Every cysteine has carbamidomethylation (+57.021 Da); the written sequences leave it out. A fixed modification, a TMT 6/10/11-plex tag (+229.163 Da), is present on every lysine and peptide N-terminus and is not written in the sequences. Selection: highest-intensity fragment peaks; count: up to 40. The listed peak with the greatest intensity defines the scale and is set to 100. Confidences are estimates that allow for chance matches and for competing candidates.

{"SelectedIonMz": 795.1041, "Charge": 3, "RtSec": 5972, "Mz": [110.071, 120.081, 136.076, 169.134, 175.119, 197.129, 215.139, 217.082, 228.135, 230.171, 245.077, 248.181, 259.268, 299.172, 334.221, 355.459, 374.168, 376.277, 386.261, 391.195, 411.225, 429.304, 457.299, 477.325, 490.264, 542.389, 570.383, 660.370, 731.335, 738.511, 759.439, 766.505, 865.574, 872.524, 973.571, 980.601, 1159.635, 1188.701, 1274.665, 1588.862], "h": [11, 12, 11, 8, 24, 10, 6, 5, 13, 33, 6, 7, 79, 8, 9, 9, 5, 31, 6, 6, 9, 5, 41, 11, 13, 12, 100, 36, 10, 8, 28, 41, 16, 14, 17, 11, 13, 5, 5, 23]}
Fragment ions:
175.12: y(1)+ +R
391.20: y(3)+ +TD
490.26: y(4)+ +V
660.37: y(6)+ +GI
759.44: y(7)+ +V
872.52: y(8)+ +L
973.57: y(9)+ +T
1159.64: y(11)+ +GE
1274.67: y(12)+ +D
386.26: b(2)+ +VG
457.30: b(3)+ +A
570.38: b(4)+ +I
766.51: b(6)+ +PV
865.57: b(7)+ +V
980.60: b(8)+ +D
374.17: y(3)-NH3+
429.30: a(3)+
542.39: a(4)+
738.51: a(6)+
169.13: PV-CO internal
197.13: PV internal
215.14: TL internal
217.08: TD internal
245.08: DE internal
411.23: PVVD internal
230.17: intact tag
Peptide: VGAIPVVDEDGETLVGIVTDR (99%)
Modified residues: only the fixed ones | Formula: C101[13C]4H176N25[15N]O36 | Theoretical neutral mass: 2382.2845 Da | Mass error: +2.5 ppm | Share of listed intensity explained: 67% | Bond coverage: 15 of 20 | From protein: Uncharacterized protein YlbB (ylbB, O34682) | Organism: Bacillus subtilis | Neutral mass: 2382.290 Da | Termini: one end was not made by the enzyme

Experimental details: Sample organism: Bacillus subtilis PY79. Protein cleavage by trypsin. Run on Orbitrap Fusion.